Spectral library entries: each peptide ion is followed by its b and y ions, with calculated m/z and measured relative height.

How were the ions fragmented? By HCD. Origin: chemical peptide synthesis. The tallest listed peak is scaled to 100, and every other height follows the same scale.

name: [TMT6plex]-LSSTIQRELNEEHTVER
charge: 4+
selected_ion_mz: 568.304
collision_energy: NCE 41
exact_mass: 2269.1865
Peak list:
175.12;62 [y1]
304.16;14 [y2]
321.17;17 [y5(2+)]
343.25;22 [b1]
403.23;34 [y3]
430.29;13 [b2]
504.28;100 [y4]
508.31;12 [b7(2+)]
517.32;20 [b3]
572.83;28 [b8(2+)]
589.65;6 [b13(3+)]
618.37;36 [b4]
623.33;17 [b14(3+)]
629.37;22 [b9(2+)]
641.34;47 [y5]
686.39;57 [b10(2+)]
731.45;13 [b5]
750.91;46 [b11(2+)]
770.38;12 [y6]
815.44;41 [b12(2+)]
826.92;2 [y13(2+)]
859.51;6 [b6]
899.42;3 [y7]
964.48;9 [y16(2+)]
1013.46;3 [y8]

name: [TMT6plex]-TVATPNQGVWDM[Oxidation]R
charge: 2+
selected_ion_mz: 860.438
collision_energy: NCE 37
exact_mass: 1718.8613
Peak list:
175.12;39 [y1]
322.15;43 [y2]
331.22;96 [b1]
430.29;74 [b2]
501.32;96 [b3]
602.37;100 [b4]
813.47;11 [b6]
941.53;9 [b7]
998.55;15 [b8]
1097.62;13 [b9]
1118.50;2 [y9]
1283.69;2 [b10]
1398.72;11 [b11]

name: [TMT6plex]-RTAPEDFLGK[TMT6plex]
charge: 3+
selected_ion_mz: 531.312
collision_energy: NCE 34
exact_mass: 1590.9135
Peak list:
244.16;2 [b2(2+)]
273.69;2 [y3(2+)]
279.68;4 [b3(2+)]
328.21;2 [b4(2+)]
376.28;4 [y1]
392.73;9 [b5(2+)]
433.30;51 [y2]
450.24;100 [b6(2+)]
523.78;22 [b7(2+)]
546.38;16 [y3]
558.36;1 [b3]
580.32;9 [b8(2+)]
608.83;2 [b9(2+)]
693.45;13 [y4]
808.48;2 [y5]
899.48;5 [b6]
1046.55;2 [b7]

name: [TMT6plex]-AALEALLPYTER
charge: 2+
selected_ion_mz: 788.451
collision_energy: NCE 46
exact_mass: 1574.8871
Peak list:
175.12;63 [y1]
301.21;67 [b1]
304.16;10 [y2]
372.24;66 [b2]
405.21;7 [y3]
485.33;38 [b3]
568.27;3 [y4]
614.37;100 [b4]
665.33;22 [y5]
685.41;91 [b5]
778.41;5 [y6]
798.49;26 [b6]
891.49;3 [y7]
911.58;4 [b7]
962.53;9 [y8]
1091.57;2 [y9]
1204.66;2 [y10]
1275.69;2 [y11]

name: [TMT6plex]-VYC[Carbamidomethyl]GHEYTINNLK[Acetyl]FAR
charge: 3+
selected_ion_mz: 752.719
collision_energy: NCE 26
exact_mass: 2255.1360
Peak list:
175.12;7 [y1]
246.16;4 [y2]
329.24;2 [b1]
393.22;10 [y3]
423.71;44 [b5(2+)]
488.23;100 [b6(2+)]
563.33;12 [y4]
569.76;46 [b7(2+)]
620.29;37 [b8(2+)]
652.33;3 [b3]
676.41;7 [y5]
676.83;9 [b9(2+)]
709.35;13 [b4]
733.85;11 [b10(2+)]
790.46;15 [y6]
790.87;9 [b11(2+)]
846.41;10 [b5]
847.41;11 [b12(2+)]
904.50;36 [y7]
932.47;5 [b13(2+)]
975.46;3 [b6]
1017.58;24 [y8]
1041.52;2 [b15(2+)]
1118.63;26 [y9]
1138.52;2 [b7]
1281.69;21 [y10]
1410.74;8 [y11]

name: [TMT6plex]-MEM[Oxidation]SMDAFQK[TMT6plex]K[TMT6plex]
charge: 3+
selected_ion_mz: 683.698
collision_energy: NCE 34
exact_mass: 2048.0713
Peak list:
361.21;20 [b1]
376.28;20 [y1]
431.30;7 [y3(2+)]
490.25;13 [b2]
504.83;13 [y4(2+)]
540.35;100 [y5(2+)]
663.39;20 [y7(2+)]
706.90;13 [y8(2+)]
733.53;7 [y2]
970.39;7 [b6]

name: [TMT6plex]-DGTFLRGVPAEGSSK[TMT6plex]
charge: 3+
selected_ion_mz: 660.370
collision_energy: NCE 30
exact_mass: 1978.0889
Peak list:
345.20;72 [b1]
376.28;39 [y1]
402.22;6 [b2]
452.75;75 [y7(2+)]
460.26;42 [b6(2+)]
463.31;25 [y2]
488.77;19 [b7(2+)]
502.28;4 [y8(2+)]
503.27;15 [b3]
538.31;32 [b8(2+)]
550.34;16 [y3]
586.83;9 [b9(2+)]
607.36;98 [y4]
608.85;9 [y10(2+)]
622.35;23 [b10(2+)]
650.33;40 [b4]
665.39;10 [y11(2+)]
686.87;64 [b11(2+)]
715.39;7 [b12(2+)]
736.40;30 [y5]
738.92;8 [y12(2+)]
758.90;6 [b13(2+)]
763.42;21 [b5]
807.44;16 [y6]
817.96;56 [y14(2+)]
904.49;100 [y7]
1060.58;16 [y9]
1075.61;5 [b8]

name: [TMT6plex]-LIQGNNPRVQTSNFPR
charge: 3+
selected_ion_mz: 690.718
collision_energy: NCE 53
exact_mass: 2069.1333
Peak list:
175.12;42 [y1]
210.12;4 [y3(2+)]
272.17;34 [y2]
343.25;100 [b1]
419.24;9 [y3]
456.34;43 [b2]
533.28;4 [y4]
561.83;2 [b8(2+)]
584.40;17 [b3]
620.32;6 [y5]
641.42;10 [b4]
675.40;1 [b10(2+)]
721.36;8 [y6]
755.46;10 [b5]
849.42;6 [y7]
869.50;7 [b6]
948.49;5 [y8]

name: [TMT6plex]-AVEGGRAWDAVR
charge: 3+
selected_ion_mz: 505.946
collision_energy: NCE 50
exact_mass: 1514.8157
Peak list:
175.12;100 [y1]
274.19;7 [y2]
301.21;61 [b1]
345.22;55 [y3]
400.28;36 [b2]
435.75;2 [b7(2+)]
460.25;17 [y4]
494.26;1 [y9(2+)]
528.79;3 [b8(2+)]
529.32;21 [b3]
586.31;21 [b9(2+)]
646.33;9 [y5]
671.36;1 [b11(2+)]
717.37;10 [y6]
873.47;1 [y7]

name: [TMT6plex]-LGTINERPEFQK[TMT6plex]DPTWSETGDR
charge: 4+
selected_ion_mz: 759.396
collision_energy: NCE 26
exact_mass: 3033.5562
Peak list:
175.12;20 [y1]
343.25;4 [b1]
400.28;1 [b2]
448.22;7 [y4]
501.32;4 [b3]
507.30;10 [b7(2+)]
577.26;1 [y5]
614.41;3 [b4]
620.35;3 [b9(2+)]
624.70;2 [b12(3+)]
663.04;100 [b13(3+)]
664.29;3 [y6]
726.70;2 [y16(3+)]
728.45;3 [b5]
729.07;4 [b15(3+)]